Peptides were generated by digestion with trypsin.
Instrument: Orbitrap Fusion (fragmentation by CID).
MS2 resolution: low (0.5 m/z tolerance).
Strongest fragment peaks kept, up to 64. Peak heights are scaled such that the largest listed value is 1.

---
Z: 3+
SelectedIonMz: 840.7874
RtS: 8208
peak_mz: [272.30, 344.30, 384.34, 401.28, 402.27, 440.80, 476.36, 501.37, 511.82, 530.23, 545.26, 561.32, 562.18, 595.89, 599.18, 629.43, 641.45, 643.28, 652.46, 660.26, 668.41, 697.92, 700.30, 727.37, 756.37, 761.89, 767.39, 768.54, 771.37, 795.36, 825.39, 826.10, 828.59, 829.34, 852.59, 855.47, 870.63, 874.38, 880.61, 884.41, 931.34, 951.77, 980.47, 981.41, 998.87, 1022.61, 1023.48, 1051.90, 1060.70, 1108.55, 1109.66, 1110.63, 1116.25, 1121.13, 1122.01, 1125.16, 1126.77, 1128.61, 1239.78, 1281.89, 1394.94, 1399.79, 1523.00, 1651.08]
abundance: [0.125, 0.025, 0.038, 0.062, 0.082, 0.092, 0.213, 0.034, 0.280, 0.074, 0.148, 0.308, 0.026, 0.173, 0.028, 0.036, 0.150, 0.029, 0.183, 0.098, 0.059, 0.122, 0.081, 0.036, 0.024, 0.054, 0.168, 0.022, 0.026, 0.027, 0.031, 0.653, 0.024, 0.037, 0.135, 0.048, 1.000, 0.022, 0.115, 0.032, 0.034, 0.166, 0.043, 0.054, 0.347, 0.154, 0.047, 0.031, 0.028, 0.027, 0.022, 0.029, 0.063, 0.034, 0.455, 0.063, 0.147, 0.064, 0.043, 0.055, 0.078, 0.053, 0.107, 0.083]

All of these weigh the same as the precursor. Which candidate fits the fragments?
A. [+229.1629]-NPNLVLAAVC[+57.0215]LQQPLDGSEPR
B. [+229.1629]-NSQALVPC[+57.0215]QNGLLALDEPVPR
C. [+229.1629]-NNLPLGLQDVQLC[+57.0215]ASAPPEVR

Answer: A ([+229.1629]-NPNLVLAAVC[+57.0215]LQQPLDGSEPR). b and y ions that find a matching peak: 22 for A, 5 for B and 5 for C.

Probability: 0.99
Fragment annotation:
* 870.63 = y8+
* 826.10 = b13++
* 1122.01 = b9+
* 998.87 = y9+
* 561.32 = b9++
* 476.36 = b7++
* 767.39 = b5+
* 951.77 = b7+
* 1022.61 = b8+
* 641.45 = b10++
* 545.26 = y5+
* 1126.77 = y10+
* 852.59 = y8-H2O+ or a6+
* 272.30 = y2+
* 697.92 = b11++
* 880.61 = b6+
* 1523.00 = b12+
* 660.26 = y6+
* 1651.08 = b13+
* 700.30 = y12++
* 1394.94 = b11+
* 1125.16 = b19++
* 1116.25 = b19-H2O++
* 401.28 = y3+
* 668.41 = b4+
* 1281.89 = b10+
* 1399.79 = y12+
* 1023.48 = b8+ 13C
* 1239.78 = y11+
* 931.34 = b15++
* 1051.90 = b18-H2O++
* 1060.70 = b18++
* 344.30 = b1+
* 768.54 = b5+ 13C